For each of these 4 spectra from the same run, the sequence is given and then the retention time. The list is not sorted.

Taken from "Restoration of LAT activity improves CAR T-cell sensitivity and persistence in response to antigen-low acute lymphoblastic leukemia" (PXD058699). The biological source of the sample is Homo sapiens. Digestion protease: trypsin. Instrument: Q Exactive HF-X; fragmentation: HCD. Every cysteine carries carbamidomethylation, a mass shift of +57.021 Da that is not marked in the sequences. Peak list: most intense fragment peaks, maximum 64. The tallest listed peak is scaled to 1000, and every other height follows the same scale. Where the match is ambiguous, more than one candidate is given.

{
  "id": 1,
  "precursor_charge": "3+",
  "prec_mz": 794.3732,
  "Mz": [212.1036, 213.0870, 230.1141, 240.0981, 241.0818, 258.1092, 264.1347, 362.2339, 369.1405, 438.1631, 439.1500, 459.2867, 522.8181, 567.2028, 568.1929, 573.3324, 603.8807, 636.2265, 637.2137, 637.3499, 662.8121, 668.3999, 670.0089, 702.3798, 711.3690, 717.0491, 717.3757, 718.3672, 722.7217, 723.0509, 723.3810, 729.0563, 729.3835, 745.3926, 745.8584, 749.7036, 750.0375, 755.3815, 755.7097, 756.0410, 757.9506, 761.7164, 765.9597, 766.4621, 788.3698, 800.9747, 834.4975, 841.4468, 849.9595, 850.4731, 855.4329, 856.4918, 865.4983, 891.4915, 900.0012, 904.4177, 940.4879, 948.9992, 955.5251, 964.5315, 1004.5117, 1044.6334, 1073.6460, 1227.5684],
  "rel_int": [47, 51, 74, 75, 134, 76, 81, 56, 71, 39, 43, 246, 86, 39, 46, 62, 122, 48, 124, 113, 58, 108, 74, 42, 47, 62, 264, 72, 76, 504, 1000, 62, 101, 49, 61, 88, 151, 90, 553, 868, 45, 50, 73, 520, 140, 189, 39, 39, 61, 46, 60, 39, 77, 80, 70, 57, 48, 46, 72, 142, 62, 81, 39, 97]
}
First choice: QEES(ph)ES(ph)PVER(+6)PLK(+4)ENPPNK(+4)
Estimated probability: 99%
Next best: none
Ions assigned: a2 at 230.1141; b2-18 at 240.0981; b2-17 at 241.0818; b2 at 258.1092; y3 at 362.2339; b3-18 at 369.1405; y4 at 459.2867; y9^2 at 522.8181; y5 at 573.3324; y10^2 at 603.8807; y11^2 at 668.3999; y6 at 702.3798; y13-17^2 at 757.9506; parent-98^3 at 761.7164; y13^2 at 766.4621; parent-18^3 at 788.3698; y14-98^2 at 800.9747; y7 at 834.4975; y14-17^2 at 841.4468; y14^2 at 849.9595; y15-98^2 at 865.4983; y16-98^2 at 948.9992; y9 at 1044.6334
Retention time: 42.2 min

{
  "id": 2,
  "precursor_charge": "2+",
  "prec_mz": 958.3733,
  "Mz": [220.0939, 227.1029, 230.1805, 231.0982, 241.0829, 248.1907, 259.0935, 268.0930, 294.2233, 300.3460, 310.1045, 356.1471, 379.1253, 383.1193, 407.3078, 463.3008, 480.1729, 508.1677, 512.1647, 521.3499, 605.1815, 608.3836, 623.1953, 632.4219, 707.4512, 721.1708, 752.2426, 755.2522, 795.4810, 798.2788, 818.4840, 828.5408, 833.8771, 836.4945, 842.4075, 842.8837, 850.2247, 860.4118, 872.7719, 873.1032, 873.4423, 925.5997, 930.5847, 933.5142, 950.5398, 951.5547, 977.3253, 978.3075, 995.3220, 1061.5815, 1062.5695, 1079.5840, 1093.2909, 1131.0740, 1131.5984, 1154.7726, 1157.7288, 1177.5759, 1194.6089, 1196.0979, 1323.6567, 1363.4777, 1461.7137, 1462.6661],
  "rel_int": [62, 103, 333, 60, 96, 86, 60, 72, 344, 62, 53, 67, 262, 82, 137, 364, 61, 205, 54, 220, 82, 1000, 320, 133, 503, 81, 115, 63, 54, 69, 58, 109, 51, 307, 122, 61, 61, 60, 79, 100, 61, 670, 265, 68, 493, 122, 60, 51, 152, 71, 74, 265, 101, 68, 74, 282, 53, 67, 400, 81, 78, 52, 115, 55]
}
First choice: EES(ph)S(ph)EDENEVSNILR(+6)
Estimated probability: 99%
Next best: none
Ions assigned: a2 at 231.0982; b2-18 at 241.0829; b2 at 259.0935; y2 at 294.2233; y3 at 407.3078; y4 at 521.3499; y5 at 608.3836; y6 at 707.4512; y7-18 at 818.4840; y7 at 836.4945; y8-17 at 933.5142; y8 at 950.5398; y9-18 at 1061.5815; y9 at 1079.5840; y10-17 at 1177.5759; y10 at 1194.6089; y11 at 1323.6567
Retention time: 95.4 min

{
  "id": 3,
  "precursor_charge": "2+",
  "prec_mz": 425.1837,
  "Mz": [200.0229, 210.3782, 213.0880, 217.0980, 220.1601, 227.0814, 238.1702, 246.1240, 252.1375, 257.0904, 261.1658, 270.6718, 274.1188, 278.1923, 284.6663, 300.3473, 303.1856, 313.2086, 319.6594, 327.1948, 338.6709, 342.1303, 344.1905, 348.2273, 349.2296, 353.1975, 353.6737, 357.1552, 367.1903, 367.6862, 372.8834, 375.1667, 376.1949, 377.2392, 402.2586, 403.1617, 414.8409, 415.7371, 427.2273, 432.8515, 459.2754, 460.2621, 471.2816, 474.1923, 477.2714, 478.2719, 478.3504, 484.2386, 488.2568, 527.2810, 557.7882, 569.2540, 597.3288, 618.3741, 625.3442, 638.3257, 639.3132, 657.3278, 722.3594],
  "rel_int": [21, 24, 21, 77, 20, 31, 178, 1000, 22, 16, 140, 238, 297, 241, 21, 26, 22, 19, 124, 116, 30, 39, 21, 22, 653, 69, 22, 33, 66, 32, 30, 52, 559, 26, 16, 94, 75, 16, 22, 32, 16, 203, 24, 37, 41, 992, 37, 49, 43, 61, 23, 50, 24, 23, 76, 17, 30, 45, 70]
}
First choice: GS(ph)FEAPR(+6)
Estimated probability: 99%
Next best: none
Ions assigned: y2-17 at 261.1658; b3-98 at 274.1188; y2 at 278.1923; y3 at 349.2296; parent-98^2 at 376.1949; b4-98 at 403.1617; y4-18 at 460.2621; b5-98 at 474.1923; y4 at 478.2719; y5 at 625.3442
Retention time: 24.8 min

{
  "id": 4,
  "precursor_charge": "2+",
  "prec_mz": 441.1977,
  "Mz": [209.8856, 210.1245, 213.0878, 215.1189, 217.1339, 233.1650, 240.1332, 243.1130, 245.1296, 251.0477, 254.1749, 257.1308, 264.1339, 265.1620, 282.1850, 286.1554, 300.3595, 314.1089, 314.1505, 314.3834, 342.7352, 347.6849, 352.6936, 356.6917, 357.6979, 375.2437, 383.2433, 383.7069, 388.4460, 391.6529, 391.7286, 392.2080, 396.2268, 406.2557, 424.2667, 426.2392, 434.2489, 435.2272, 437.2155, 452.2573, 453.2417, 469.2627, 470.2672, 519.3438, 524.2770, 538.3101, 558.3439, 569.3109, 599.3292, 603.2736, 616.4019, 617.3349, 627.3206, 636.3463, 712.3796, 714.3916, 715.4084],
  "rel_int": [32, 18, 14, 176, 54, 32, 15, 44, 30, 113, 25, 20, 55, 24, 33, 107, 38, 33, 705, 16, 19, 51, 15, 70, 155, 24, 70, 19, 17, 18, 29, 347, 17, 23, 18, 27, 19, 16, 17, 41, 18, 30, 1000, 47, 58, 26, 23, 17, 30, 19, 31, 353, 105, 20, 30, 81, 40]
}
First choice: S(ph)PFSTTR(+6)
Estimated probability: 99%
Next best: none
Ions assigned: int PF-28 at 217.1339; int PF at 245.1296; y2-17 at 265.1620; y2 at 282.1850; b3-98 at 314.1505; y6^2 at 357.6979; parent-98^2 at 392.2080; y4-18 at 452.2573; y4-17 at 453.2417; y4 at 470.2672; y5-18 at 599.3292; b6-98 at 603.2736; y5 at 617.3349; y6 at 714.3916
Retention time: 21.1 min